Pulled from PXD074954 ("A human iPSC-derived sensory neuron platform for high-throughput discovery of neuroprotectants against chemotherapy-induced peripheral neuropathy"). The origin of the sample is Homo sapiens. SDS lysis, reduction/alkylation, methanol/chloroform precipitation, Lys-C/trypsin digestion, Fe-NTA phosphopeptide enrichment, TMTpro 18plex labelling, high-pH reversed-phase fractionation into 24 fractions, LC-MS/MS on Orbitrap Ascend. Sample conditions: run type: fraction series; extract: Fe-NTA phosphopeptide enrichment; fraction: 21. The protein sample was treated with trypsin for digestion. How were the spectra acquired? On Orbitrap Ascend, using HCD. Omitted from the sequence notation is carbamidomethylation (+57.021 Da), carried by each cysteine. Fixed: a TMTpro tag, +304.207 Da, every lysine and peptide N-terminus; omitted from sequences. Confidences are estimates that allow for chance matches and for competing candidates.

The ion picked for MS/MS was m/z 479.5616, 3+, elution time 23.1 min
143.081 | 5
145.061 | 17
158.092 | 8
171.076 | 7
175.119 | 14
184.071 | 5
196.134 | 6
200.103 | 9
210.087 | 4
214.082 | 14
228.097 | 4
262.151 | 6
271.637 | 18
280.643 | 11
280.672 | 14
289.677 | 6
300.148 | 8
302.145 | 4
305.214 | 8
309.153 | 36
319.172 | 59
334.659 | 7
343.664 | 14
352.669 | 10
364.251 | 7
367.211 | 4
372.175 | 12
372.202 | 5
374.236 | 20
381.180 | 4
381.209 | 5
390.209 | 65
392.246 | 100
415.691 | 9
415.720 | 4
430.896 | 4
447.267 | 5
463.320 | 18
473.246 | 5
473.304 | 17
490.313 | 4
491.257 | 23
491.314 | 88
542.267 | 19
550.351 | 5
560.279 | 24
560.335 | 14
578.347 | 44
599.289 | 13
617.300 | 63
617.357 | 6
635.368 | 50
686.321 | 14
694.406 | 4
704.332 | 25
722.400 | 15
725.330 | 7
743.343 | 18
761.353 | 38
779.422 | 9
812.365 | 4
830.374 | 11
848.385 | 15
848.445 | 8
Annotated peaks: 175.119 (y1+ +R); 262.151 (y2+ +S); 319.172 (y3+ +G); 390.209 (y4+ +A); 491.257 (y5+ +T); 392.246 (b1+ +S); 491.314 (b2+ +V); 578.347 (b3+ +S); 635.368 (b4+ +G); 722.400 (b5+ +S); 779.422 (b6+ +G); 158.092 (y1-NH3+); 302.145 (y3-NH3+); 372.202 (y4-H2O+); 473.246 (y5-H2O+); 560.279 (y6-H3PO4+); 280.643 (y6-H3PO4++); 617.300 (y7-H3PO4+); 309.153 (y7-H3PO4++); 704.332 (y8-H3PO4+); 352.669 (y8-H3PO4++); 761.353 (y9-H3PO4+); 381.180 (y9-H3PO4++); 848.385 (y10-H3PO4+); 473.304 (b2-H2O+); 560.335 (b3-H2O+); 617.357 (b4-H2O+); 848.445 (b7-H3PO4+); 364.251 (a1+); 463.320 (a2+); 550.351 (a3+); 694.406 (a5+); 145.061 (internal SG); 305.214 (cleaved tag)
Top candidate: SVSGSGS[Phospho]TAGSR
Assignment confidence: 95%
Alternatives: -
Mods: phosphorylation on S7
Formula: C47[13C]7H95N16[15N]2O25P
Calculated monoisotopic mass: 1435.6629 Da
Precursor error: +0.1 ppm
Explained intensity: 75%
Neutral mass: 1435.663 Da
Order not fixed by the main ion series: none